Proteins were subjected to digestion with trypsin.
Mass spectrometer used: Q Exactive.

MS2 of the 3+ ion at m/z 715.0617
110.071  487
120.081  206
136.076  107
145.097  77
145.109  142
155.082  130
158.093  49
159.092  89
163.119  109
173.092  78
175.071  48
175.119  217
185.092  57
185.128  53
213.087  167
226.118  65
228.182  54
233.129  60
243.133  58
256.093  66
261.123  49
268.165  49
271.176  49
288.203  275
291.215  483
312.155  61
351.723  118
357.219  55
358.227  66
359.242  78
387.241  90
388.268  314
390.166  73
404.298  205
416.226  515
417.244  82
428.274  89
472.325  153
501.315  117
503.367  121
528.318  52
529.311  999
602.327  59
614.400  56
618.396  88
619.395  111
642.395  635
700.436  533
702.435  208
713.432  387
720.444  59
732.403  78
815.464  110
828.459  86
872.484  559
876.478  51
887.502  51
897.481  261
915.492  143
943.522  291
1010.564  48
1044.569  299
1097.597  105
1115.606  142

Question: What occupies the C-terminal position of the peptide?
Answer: Arginine, i.e. R.

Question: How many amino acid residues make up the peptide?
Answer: Residue count: 20.

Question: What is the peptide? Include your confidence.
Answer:
- [iTRAQ4plex]-AAELIAN[Deamidated]SLATAGDGLIELR (confidence 0.99)

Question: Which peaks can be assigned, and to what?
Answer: y1 175.119, y2 288.203, y3 417.244, y6 700.436, y7 815.464, y8 872.484, y9 943.522, y10 1044.569, y11 1115.606, b3 416.226, b4 529.311, b5 642.395, b6 713.432, b7 828.459, b8 915.492, y1-NH3 158.093, y2-NH3 271.176, y11-H2O 1097.597, b8-H2O 897.481, b9-H2O 1010.564, a4 501.315, a5 614.400, a8 887.502, internal AT-CO 145.097, internal AT-H2O 155.082, internal AT 173.092, internal IA 185.128, internal EL 243.133, whole tag 145.109

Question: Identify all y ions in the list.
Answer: y1, y2, y3, y6, y7, y8, y9, y10 and y11.

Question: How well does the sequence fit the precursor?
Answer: The error is -1.0 ppm, given a calculated m/z of 715.0624.

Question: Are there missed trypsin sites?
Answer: Missed sites: 0.

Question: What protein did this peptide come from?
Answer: Prohibitin 1 (Phb1, P67778), residues 220 to 239 (shared; other genes: 1).